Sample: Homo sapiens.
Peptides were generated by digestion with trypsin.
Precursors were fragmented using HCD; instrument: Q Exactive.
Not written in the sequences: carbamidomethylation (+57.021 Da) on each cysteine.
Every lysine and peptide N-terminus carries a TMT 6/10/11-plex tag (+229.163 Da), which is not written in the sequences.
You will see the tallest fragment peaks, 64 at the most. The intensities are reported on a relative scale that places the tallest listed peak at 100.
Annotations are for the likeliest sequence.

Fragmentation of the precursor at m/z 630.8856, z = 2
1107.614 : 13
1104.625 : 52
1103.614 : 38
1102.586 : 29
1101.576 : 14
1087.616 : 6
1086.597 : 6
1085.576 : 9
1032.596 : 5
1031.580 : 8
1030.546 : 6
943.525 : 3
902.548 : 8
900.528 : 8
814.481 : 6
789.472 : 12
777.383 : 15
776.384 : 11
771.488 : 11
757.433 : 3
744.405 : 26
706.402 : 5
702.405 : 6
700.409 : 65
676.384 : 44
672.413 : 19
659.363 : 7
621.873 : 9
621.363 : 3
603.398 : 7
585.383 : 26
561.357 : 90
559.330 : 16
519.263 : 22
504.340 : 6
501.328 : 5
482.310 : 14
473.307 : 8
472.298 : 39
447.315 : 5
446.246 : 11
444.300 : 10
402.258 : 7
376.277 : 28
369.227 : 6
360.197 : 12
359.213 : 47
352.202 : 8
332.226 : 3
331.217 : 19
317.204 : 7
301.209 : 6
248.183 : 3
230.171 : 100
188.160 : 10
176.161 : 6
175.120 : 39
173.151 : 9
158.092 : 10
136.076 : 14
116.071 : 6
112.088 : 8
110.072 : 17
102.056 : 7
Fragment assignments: 102.06 imm. E | 230.17 whole tag | 331.22 a1+ | 359.21 b1+ | 376.28 y1+ | 444.30 a2+ | 472.30 b2+ | 504.34 y2+ | 561.36 y3+ | 585.38 b3+ | 621.87 precursor-H2O++ | 659.36 y4-NH3+ | 672.41 a4+ | 676.38 y4+ | 700.41 b4+ | 757.43 b5+ | 789.47 y5+ | 902.55 y6+
Peptide call: EILDGQK
Posterior probability: 99%
Molecular formula: C50[13C]8H99N11[15N]2O17; Precursor error: +6.0 ppm; Intensity explained: 50%; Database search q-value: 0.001; Observed mass: 1259.757 Da; Specificity: one end was not made by the enzyme; Order not shown by the fragments: none